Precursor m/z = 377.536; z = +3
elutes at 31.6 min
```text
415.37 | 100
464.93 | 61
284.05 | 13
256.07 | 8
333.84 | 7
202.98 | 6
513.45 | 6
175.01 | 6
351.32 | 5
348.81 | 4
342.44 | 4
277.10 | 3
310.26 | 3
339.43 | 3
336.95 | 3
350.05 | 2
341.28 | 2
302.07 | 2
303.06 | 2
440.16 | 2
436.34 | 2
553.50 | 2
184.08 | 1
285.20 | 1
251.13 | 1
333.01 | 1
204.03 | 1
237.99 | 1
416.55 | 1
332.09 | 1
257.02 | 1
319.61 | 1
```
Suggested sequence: DSVYILH(+57.02)AR
Estimated confidence: 60%
Other possibilities: something unlisted, 40%
Neutral mass: 1129.586 Da
Annotation:
```text
415.37 | 100 y6++
464.93 | 61 y7++
284.05 | 13 b3-H2O
256.07 | 8 ?
333.84 | 7 y5++
202.98 | 6 b2
513.45 | 6 ?
175.01 | 6 ?
351.32 | 5 ?
348.81 | 4 ?
342.44 | 4 ?
277.10 | 3 ?
310.26 | 3 ?
339.43 | 3 ?
336.95 | 3 ?
350.05 | 2 ?
341.28 | 2 ?
302.07 | 2 b3
303.06 | 2 ?
440.16 | 2 ?
436.34 | 2 ?
553.50 | 2 ?
184.08 | 1 ?
285.20 | 1 ?
251.13 | 1 ?
333.01 | 1 ?
204.03 | 1 ?
237.99 | 1 ?
416.55 | 1 ?
332.09 | 1 ?
257.02 | 1 ?
319.61 | 1 ?
```

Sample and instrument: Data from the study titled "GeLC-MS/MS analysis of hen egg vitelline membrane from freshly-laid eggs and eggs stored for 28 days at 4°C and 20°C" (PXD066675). Sample source (organism): Gallus gallus. Conditions of this sample: strain: Lohmann Tradition laying hens; material: egg vitelline membrane; time: 28 days storage; treatment: storage at 20 °C. Proteins were proteolysed with trypsin. The instrument was LTQ Orbitrap Velos. Fragment masses are of low resolution, good to about 0.5 m/z.